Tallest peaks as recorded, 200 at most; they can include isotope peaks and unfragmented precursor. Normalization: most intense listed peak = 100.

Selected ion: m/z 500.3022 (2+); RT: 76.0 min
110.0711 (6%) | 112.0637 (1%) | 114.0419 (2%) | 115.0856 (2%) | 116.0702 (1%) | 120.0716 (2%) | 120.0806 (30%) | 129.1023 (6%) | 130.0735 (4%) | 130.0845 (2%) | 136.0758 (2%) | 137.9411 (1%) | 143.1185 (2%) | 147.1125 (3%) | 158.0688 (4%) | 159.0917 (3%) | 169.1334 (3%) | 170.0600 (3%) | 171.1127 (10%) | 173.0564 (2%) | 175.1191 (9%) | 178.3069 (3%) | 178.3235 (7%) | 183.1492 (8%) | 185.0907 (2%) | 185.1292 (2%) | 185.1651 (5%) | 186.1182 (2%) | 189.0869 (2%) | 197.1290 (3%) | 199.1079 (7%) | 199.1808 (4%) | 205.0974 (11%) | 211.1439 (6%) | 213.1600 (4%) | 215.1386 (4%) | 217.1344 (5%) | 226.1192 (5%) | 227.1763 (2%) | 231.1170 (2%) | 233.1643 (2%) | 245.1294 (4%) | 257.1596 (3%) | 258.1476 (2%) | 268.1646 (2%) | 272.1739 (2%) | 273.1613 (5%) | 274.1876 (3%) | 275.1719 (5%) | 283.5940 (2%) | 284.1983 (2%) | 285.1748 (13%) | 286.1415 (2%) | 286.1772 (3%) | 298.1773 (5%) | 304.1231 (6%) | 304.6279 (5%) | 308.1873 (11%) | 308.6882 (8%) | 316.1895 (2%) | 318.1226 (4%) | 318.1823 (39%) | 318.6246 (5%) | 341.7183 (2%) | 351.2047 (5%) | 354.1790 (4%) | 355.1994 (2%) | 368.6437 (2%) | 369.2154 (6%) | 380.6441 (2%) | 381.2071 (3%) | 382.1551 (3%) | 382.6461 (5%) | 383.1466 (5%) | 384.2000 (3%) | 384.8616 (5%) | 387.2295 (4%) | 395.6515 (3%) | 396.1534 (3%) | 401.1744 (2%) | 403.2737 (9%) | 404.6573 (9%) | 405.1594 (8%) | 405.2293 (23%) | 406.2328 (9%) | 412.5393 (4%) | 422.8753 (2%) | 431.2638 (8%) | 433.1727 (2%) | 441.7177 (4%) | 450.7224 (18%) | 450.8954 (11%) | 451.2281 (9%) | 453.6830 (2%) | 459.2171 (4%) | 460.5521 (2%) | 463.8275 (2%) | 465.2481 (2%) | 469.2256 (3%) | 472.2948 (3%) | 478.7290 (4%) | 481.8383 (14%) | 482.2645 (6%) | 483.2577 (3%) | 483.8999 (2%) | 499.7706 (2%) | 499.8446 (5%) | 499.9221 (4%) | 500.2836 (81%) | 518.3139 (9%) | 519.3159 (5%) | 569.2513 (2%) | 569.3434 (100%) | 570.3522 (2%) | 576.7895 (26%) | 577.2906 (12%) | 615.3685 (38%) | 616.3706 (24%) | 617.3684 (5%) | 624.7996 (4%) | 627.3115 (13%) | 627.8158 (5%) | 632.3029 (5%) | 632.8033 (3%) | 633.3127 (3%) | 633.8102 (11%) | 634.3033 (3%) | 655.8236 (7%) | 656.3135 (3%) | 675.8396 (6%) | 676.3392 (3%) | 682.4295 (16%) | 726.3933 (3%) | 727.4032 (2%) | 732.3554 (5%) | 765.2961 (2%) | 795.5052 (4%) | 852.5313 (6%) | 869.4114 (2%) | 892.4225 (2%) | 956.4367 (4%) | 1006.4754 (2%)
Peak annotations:
175.1191: y1
272.1739: y2
472.2948: y4
569.3434: y5
285.1748: y5 2+
682.4295: y6
341.7183: y6 2+
795.5052: y7
852.5313: y8
205.0974: b2
318.1823: b3
431.2638: b4
403.2737: a4
284.1983: internal GLL
298.1773: internal PLS
120.0806: imm. F
570.3522: y5 13C
Assignment: FGLLPLSPR
Assignment confidence: high, 99%
Mods: none
Chemical formula: C48H78N12O11
Intensity explained: 27%
Bond coverage: 7 of 8
Residues whose order the peaks leave open: L6-S7

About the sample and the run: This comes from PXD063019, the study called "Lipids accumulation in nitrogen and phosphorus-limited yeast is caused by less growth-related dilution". Species in the dataset: Yarrowia lipolytica and Rhodotorula toruloides. Protein cleavage by trypsin. Fragmentation was carried out by HCD.